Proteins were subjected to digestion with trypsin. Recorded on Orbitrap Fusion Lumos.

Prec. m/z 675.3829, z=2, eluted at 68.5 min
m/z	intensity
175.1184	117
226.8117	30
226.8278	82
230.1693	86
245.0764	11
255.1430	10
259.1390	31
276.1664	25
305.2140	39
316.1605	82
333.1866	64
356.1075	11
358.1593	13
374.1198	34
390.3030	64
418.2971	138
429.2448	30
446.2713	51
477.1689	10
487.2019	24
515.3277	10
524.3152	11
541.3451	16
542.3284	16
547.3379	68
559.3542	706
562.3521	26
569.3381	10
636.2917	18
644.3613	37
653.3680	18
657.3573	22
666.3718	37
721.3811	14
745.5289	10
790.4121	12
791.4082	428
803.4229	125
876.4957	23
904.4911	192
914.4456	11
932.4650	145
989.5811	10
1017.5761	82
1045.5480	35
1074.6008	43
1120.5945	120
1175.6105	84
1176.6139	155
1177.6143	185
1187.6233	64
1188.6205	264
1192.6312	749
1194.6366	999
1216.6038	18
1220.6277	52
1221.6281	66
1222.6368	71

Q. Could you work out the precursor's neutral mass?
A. 1348.751 Da. Working: subtract the proton mass 1.00728 from the m/z, then multiply by 2.

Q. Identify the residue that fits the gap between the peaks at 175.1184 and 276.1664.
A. Observed difference: 101.0480. Matching residue: threonine (T). Residue mass: 101.0477.

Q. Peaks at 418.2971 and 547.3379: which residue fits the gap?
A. The gap equals 129.0408 and corresponds to glutamate (E), which has a residue mass of 129.0426.

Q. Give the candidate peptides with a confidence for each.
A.
1. (+304.21)-IEEDLLGTR (prob. 0.99)

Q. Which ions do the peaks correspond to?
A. y1 (175.1184), internal ED (245.0764), y2-NH3 (259.1390), y2 (276.1664), intact tag (305.2140), y3-NH3 (316.1605), y3 (333.1866), internal EED-H2O (356.1075), internal EDL (358.1593), internal EED (374.1198), a1 (390.3030), b1 (418.2971), y4-NH3 (429.2448), y4 (446.2713), internal EEDL (487.2019), y5-H2O (541.3451), y5-NH3 (542.3284), b2 (547.3379), y5 (559.3542), y6-NH3 (657.3573), p-H2O^2 (666.3718), b4 (791.4082), y7 (803.4229), a5 (876.4957), b5 (904.4911), y8 (932.4650), a6 (989.5811), b6 (1017.5761), b7 (1074.6008)